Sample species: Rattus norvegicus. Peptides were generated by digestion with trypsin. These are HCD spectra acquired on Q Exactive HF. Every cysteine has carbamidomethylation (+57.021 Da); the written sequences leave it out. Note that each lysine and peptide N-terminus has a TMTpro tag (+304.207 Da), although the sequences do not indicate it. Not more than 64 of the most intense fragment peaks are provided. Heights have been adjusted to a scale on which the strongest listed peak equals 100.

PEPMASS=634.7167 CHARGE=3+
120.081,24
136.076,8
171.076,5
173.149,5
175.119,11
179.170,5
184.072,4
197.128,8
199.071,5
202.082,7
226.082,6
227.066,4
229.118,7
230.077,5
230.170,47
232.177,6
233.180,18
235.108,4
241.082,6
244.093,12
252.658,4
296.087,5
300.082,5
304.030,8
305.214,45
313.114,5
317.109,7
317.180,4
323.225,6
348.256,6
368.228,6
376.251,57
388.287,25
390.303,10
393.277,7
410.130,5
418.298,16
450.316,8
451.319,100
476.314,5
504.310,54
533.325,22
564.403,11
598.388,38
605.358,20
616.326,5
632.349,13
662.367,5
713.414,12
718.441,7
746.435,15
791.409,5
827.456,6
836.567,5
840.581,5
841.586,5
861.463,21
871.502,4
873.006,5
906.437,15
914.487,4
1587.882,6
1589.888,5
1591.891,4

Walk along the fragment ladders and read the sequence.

A neutral mass of 1901.128 Da follows from the precursor at m/z 634.7167 with charge 3+.

b ions: N-terminus first, starting mass one proton (1.007):
b1 418.298: +417.291 = L/I with the terminal +304.21
b2 533.325: +115.027 = D
b3 662.367: +129.042 = E
b4 791.409: +129.042 = E
b5 906.437: +115.028 = D
What remains between the final b ion and the whole peptide (MH+, less water)? 977.69 = a gap (residues unknown)

The steps fix LDEED{977.69}, where a mass stands for residues that they leave open. Each L may be isoleucine.

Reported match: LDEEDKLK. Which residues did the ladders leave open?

- K[+304.2071]LK[+304.2071]: calculated 977.688, observed 977.69
The peptide's calculated mass is 1901.129 Da.

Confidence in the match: secure, 99%
Peak annotations:
y1: 451.319
y2: 564.403
b1: 418.298
b2: 533.325
b3: 662.367
b4: 791.409
b5: 906.437
a1: 390.303
intact tag: 305.214
Probable co-eluting peptide: AQEIDQSNDFK/3 at m/z 635.01, with b2 504.310, y2 598.388, y3 713.414, b4 746.435, y4 827.456, b5 861.463, y5 914.487